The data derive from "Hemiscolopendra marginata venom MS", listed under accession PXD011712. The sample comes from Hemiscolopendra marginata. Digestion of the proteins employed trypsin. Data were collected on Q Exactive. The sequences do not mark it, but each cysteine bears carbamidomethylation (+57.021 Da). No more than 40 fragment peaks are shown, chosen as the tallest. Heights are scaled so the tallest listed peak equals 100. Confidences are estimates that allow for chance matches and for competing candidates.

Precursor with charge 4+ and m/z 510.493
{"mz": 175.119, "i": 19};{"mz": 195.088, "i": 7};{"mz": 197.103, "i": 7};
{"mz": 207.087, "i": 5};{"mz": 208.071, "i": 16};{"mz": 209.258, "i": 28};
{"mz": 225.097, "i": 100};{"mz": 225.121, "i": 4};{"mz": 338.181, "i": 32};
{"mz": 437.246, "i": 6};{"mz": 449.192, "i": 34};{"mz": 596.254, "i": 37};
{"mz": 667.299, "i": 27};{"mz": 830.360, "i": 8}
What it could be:
1. SHIVEGKGHTYYAFNCR [0.99]
Formula: C90H131N27O26S; Bonds covered: 8 of 16; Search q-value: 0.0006
Ion assignments: b2 at 225.097, y4 at 596.254, y3 at 449.192, b3 at 338.181, y5 at 667.299, y1 at 175.119, y6 at 830.360, int(GH) at 195.088, a2 at 197.103, b4 at 437.246, b2-H2O at 207.087